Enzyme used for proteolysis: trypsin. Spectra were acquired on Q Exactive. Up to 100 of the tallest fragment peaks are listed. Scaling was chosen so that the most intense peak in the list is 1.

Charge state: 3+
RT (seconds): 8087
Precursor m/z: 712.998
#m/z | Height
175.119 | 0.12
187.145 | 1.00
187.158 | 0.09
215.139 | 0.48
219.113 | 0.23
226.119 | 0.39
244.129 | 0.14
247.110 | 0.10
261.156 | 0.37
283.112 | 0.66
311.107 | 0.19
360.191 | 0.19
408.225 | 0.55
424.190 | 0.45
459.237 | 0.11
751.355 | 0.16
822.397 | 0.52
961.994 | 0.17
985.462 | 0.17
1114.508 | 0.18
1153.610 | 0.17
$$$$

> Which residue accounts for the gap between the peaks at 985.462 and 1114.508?
Here the gap is 129.046, a match for glutamate (E) with its residue mass of 129.043.

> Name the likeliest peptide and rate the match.
M(+15.99)YIQDKVEEYADEVFNK [confident, 99%]

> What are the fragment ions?
244.129: y2-NH3, 247.110: b2-CH4SO, 261.156: y2, 283.112: a2, 311.107: b2, 360.191: b3-CH4SO, 408.225: y3, 424.190: b3, 822.397: y7, 985.462: y8, 1114.508: y9

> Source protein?
ferredoxin--NADP(+) reductase (THAPSDRAFT_4914, B8C0N7, Thalassiosira pseudonana), residues 293 to 309; the same sequence is also encoded elsewhere (other genes: 1).